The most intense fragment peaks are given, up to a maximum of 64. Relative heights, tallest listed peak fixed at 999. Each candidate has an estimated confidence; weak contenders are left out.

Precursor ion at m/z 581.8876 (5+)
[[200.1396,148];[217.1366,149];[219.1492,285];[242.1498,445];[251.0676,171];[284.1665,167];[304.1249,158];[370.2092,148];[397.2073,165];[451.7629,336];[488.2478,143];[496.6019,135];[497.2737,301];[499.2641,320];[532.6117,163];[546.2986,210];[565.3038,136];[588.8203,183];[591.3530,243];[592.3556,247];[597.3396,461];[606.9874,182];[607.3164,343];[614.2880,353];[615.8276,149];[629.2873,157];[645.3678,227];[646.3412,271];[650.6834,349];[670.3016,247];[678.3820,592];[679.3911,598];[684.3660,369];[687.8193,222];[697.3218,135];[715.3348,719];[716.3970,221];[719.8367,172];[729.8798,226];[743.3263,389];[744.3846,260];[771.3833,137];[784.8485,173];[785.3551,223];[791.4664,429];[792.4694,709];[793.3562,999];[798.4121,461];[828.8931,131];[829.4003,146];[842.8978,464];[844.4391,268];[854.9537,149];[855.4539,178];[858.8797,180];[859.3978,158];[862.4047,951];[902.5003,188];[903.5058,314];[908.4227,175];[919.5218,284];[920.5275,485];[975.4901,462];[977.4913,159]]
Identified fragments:
m/z 499.26: y5
m/z 614.29: y6 +D
m/z 715.33: y7 +T
m/z 862.40: y8 +F
m/z 975.49: y9 +I
m/z 488.25: y9^2
m/z 687.82: b12^2
m/z 793.36: b14^2 +PN
m/z 842.90: b15^2 +V
m/z 908.42: b16^2 +M
m/z 697.32: y7-H2O
m/z 784.85: b14-NH3^2
m/z 219.15: a2
m/z 785.36: b14-NH3^2 isotope
Assignment: VFDEKNGDRPESPNVMIIFTDGGTHK selected as M+2
Confidence in the match: 0.90
Not ruled out: none
Modified residues: none; Formula: C126H195N35O42S; Bond coverage: 9 of 25; Order not shown by the fragments: V1-S12, P13-N14, G22-K26

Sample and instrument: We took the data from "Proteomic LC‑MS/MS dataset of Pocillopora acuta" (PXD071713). The analysed material came from Pocillopora acuta. Sample details: material: whole larvae (pool of 10); time: planula larva. Enzyme: trypsin. Data were collected with HCD fragmentation on Q Exactive HF.